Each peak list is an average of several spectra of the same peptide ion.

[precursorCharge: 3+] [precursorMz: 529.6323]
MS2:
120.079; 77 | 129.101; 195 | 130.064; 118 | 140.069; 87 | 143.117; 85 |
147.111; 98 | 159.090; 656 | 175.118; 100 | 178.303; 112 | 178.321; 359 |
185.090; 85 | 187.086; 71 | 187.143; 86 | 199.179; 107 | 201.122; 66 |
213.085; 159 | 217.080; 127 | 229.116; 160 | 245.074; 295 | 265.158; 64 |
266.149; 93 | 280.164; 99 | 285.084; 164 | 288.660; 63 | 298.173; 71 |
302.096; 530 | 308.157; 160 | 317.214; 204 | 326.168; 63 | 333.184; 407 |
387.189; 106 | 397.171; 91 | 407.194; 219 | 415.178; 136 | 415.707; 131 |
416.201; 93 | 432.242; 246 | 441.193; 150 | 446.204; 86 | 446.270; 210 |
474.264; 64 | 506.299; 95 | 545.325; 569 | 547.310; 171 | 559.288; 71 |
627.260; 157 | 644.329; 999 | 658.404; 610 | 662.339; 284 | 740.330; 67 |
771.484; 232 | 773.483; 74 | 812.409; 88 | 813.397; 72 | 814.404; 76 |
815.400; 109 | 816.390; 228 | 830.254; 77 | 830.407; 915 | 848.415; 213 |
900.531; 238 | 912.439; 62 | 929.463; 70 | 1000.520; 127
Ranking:
  MKN(+0.98)ALQELIIDGIK, 99%
Calculated monoisotopic mass: 1585.8749 Da
Share of listed intensity explained: 24%
Protein: Biotin carboxylase (accC, P24182)
Organism: Escherichia coli
Stretches of unproven order: M1-A4, G12-I13
Fragment ions: 129.101 (y(1)-H2O+), 147.111 (y(1)+), 317.214 (y(3)+), 432.242 (y(4)+), 446.204 (b(4)+), 545.325 (y(5)+), 559.288 (b(5)+), 658.404 (y(6)+), 771.484 (y(7)+), 816.390 (b(7)+), 900.531 (y(8)+), 912.439 (b(8)-NH3+), 929.463 (b(8)+)

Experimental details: Origin (species): Escherichia coli. Frag. method: HCD.